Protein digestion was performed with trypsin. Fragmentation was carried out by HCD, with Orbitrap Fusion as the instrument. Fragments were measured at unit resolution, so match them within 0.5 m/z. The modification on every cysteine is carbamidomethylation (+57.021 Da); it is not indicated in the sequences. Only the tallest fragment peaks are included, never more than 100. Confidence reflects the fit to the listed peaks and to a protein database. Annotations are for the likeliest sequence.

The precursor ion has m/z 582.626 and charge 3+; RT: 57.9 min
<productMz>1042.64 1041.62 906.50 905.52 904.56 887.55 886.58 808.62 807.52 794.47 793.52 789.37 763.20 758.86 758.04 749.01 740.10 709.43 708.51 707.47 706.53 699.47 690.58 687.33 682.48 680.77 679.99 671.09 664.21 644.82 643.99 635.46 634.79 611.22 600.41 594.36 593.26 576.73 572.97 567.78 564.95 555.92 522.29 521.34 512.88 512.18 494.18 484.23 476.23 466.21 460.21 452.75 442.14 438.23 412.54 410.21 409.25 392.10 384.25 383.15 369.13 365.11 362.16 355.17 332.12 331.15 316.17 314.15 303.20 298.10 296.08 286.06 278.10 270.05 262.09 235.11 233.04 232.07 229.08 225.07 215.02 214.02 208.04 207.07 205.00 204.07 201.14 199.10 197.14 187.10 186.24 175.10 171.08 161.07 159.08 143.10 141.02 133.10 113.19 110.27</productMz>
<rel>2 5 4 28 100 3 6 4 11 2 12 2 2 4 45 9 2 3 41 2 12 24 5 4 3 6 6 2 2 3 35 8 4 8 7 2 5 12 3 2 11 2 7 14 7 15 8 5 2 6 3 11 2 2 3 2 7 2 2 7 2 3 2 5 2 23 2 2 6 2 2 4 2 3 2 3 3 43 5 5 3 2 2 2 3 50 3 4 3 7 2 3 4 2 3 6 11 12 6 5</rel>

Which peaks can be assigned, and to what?
- 175.10: y1 +R
- 262.09: y2 +S
- 409.25: y3 +F
- 635.46: y5 +LI
- 706.53: y6 +A
- 807.52: y7 +T
- 904.56: y8 +P
- 452.75: y8 2+
- 1041.62: y9 +H
- 521.34: y9 2+
- 564.95: y10 2+ +S
- 643.99: y12 2+ +SA
- 708.51: y13 2+ +E
- 758.04: y14 2+ +V
- 793.52: y15 2+ +A
- 232.07: b2 +CA
- 331.15: b3 +V
- 460.21: b4 +E
- 699.47: y13-H2O 2+
- 749.01: y14-H2O 2+
- 687.33: b7-H2O
- 133.10: a1
- 204.07: a2
- 303.20: a3
- 576.73: precursor-H2O 3+
- 410.21: y3 isotope
- 707.47: y6 isotope
- 808.62: y7 isotope
- 905.52: y8 isotope
- 1042.64: y9 isotope

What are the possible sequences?
CAVESASHPTALIFSR (99%)

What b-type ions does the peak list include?
b2, b3 and b4.

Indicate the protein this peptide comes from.
Transketolase (tkt, A0ABU5LTT5, Sphingomonas sanguinis), residues 533 to 548; it is shared, with other genes numbering 3.

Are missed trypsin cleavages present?
Missed sites: 0.

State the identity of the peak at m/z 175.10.
m/z: 175.10 | Ion: y1 | Description: the last residue (R), charge 1+